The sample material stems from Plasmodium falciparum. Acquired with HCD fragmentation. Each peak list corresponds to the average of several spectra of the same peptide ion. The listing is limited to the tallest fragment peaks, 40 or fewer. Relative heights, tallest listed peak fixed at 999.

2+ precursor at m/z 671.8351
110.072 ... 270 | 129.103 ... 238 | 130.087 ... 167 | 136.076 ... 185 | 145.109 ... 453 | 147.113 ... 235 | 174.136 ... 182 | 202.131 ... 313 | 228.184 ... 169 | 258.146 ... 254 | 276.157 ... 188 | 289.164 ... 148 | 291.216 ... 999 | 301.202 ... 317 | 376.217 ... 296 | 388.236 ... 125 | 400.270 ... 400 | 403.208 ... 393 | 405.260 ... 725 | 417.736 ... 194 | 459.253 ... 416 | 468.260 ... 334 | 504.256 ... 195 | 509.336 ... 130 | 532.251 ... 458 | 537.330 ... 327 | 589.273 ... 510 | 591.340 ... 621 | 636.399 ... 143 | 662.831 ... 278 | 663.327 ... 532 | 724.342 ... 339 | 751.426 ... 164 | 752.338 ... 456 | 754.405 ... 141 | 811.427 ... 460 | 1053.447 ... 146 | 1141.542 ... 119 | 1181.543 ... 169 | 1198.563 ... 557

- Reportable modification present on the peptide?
  Yes, modified as follows: an iTRAQ 4-plex tag on the N-terminus and an iTRAQ 4-plex tag on K9.

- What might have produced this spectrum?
  (+144.10)-GSNEGYWNK(+144.10)
Match probability: 99%

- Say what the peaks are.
  136.076 → imm. Y
145.109 → tag ion
174.136 → a1
202.131 → b1
289.164 → b2
291.216 → y1
388.236 → y2-NH3
403.208 → b3
405.260 → y2
504.256 → a4
532.251 → b4
589.273 → b5
591.340 → y3
662.831 → p-H2O^2
663.327 → p-NH3^2
724.342 → a6
752.338 → b6
754.405 → y4
811.427 → y5
1141.542 → y8

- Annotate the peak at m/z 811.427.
  The peak at m/z 811.427 belongs to y5, i.e. the last 5 residues (GYWNK), charge 1+.

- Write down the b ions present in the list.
  b1, b2, b3, b4, b5 and b6.

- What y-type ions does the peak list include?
  y1, y2, y3, y4, y5 and y8.